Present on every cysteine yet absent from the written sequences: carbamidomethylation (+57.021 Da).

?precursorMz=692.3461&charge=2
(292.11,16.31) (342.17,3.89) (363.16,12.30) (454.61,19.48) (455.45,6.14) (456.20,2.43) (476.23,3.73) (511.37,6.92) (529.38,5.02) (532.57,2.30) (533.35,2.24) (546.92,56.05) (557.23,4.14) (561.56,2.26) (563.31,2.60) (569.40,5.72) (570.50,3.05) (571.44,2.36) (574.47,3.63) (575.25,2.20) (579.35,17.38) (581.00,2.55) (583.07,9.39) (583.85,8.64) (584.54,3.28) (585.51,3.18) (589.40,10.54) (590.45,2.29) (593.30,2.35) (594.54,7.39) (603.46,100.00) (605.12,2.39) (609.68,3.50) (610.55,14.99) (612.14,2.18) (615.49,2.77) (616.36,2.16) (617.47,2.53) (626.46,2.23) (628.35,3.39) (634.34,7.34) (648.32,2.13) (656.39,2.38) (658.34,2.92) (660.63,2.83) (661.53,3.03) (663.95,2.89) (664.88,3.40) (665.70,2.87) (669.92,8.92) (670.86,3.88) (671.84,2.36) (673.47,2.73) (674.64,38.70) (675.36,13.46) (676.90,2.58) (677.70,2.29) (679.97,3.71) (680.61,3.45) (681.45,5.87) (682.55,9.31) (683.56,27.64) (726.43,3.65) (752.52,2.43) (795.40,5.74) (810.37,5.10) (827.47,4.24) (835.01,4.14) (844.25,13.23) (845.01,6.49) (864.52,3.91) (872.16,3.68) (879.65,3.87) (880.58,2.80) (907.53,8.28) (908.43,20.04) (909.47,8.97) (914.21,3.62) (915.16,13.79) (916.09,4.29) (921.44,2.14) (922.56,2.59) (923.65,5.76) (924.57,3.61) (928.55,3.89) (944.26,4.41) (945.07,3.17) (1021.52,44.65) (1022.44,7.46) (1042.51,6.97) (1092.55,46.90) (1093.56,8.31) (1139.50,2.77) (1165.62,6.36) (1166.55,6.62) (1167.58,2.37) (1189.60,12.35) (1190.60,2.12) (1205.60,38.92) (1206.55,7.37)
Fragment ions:
ion	m/z
y2	292.11
y3	363.16
y4	476.23
y5	589.40
y6	726.43
y7	827.47
y8	928.55
y9	1042.51
y10	1189.60
b3	342.17
b4	456.20
b5	557.23
b6	658.34
b7	795.40
b8	908.43
b9	1021.52
b10	1092.55
b10^2	546.92
b11	1205.60
b11^2	603.46
p-18^2	683.56
y5 iso1	590.45
b8 iso1	909.47
b9 iso1	1022.44
b10 iso1	1093.56
y10 iso1	1190.60
b11 iso1	1206.55
Candidate: GHFNTTHLLALC
Estimated confidence: very high
Modified residues: only the fixed ones | Molecular formula: C61H94N18O17S | Error: +0.8 ppm | Matched intensity: 54% | Bond coverage: 10 of 11 | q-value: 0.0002 | Cleavage: one end was not made by the enzyme | Order taken from the database: G1-H2

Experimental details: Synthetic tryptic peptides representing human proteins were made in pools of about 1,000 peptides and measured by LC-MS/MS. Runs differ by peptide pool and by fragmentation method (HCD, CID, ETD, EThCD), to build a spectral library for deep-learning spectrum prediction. Sample conditions: run type: standard; material: synthetic tryptic peptide pool. Spectra were acquired by CID fragmentation; the instrument was Orbitrap Fusion ETD. Fragment masses are of low resolution, good to about 0.5 m/z. The peptides are synthetic standards.